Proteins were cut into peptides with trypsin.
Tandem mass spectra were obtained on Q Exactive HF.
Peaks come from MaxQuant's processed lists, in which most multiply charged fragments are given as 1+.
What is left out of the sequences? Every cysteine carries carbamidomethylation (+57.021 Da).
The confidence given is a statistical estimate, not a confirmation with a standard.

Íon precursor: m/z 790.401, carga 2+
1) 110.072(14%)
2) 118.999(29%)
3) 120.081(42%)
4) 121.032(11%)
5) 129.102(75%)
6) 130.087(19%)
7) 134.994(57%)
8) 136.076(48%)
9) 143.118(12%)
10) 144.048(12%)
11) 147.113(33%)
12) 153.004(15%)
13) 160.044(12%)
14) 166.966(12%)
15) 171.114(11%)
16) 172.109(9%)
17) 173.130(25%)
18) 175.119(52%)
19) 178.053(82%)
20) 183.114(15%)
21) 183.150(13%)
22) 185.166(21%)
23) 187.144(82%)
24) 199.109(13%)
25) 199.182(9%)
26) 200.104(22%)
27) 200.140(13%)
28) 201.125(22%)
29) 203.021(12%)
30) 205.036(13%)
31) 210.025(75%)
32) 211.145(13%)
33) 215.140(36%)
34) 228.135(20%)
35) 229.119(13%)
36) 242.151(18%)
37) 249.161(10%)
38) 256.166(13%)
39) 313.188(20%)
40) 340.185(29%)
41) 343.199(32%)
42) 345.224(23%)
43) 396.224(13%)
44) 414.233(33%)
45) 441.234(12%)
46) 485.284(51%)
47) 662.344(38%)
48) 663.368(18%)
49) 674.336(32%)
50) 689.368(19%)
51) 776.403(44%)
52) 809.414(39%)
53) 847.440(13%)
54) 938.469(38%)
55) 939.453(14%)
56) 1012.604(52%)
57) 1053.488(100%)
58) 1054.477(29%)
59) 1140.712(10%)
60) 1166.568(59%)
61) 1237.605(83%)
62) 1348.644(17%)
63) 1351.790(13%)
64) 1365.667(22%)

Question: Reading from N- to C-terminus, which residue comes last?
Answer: Arginine, written R.

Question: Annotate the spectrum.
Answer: 120.081 = F immonium, 143.118 = internal-GL-CO, 171.114 = internal-GL, 172.109 = internal-QA-CO, 175.119 = y1, 187.144 = a2, 200.104 = internal-QA, 201.125 = internal-ID-CO, 215.140 = b2, 229.119 = internal-ID, 242.151 = internal-LQ, 313.188 = internal-LQA, 343.199 = b3, 345.224 = y3, 396.224 = b4-H2O, 414.233 = b4, 662.344 = y6, 674.336 = y12-H2O 2+, 809.414 = y7, 938.469 = y8, 1053.488 = y9, 1166.568 = y10, 1237.605 = y11, 1348.644 = y12-NH3, 1365.667 = y12

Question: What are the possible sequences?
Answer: TLQAIDEFSTEGLR
Confidence: 0.99
Not ruled out: none

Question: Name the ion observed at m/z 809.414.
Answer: The peak at m/z 809.414 belongs to y7, i.e. the last 7 residues (FSTEGLR), charge 1+.